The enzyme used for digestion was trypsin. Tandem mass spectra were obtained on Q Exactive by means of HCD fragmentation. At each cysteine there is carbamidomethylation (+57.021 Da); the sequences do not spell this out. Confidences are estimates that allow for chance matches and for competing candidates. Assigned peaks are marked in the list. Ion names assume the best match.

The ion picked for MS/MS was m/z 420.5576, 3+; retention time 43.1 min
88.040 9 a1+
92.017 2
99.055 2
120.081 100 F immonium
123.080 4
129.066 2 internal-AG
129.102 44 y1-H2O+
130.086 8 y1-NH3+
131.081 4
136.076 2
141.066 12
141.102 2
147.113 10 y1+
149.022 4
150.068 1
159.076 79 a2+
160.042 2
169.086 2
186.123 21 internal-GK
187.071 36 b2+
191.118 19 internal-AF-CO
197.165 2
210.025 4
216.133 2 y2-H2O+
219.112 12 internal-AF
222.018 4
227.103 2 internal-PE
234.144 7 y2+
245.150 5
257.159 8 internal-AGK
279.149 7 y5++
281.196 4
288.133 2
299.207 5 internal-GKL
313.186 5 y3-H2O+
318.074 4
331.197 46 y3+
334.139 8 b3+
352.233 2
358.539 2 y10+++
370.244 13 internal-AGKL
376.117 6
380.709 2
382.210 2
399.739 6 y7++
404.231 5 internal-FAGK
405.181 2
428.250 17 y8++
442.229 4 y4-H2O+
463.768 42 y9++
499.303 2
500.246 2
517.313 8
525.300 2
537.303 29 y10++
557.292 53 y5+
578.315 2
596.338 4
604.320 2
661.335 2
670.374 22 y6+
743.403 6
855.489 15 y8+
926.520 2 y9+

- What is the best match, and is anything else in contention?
  DAFAGKLPEPSK
Probability: 99%